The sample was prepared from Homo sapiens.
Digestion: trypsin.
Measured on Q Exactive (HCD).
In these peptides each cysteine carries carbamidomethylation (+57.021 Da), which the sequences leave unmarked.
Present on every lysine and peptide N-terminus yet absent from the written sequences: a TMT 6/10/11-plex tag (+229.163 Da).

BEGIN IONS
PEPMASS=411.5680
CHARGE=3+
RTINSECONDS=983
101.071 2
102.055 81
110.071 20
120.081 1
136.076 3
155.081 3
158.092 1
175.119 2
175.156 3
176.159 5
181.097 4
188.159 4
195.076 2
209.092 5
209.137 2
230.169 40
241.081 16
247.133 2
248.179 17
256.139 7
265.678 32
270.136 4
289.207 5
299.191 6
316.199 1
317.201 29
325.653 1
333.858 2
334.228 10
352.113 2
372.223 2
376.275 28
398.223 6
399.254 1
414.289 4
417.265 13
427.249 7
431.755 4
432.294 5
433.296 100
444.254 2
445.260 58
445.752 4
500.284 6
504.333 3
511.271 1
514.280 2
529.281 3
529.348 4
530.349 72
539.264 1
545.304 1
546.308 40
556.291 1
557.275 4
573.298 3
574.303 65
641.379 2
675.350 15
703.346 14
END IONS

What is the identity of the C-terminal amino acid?
Lysine, symbol K.

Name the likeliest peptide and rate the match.
SQEEPGK (confidence 0.98)

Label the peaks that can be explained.
101.071	imm. Q
102.055	imm. E
155.081	internal PG
230.169	intact tag
265.678	y3++
289.207	a1
317.201	b1
376.275	y1
417.265	a2
427.249	b2-H2O
433.296	y2
445.260	b2
530.349	y3
546.308	a3
556.291	b3-H2O
557.275	b3-NH3
574.303	b3
641.379	y4-H2O
675.350	a4
703.346	b4

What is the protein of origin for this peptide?
Forkhead box protein K1 (FOXK1, P85037), residues 369 to 375 (shared; other genes: 1).

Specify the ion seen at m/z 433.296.
m/z 433.296, ion y2, the last 2 residues (GK), charge 1+.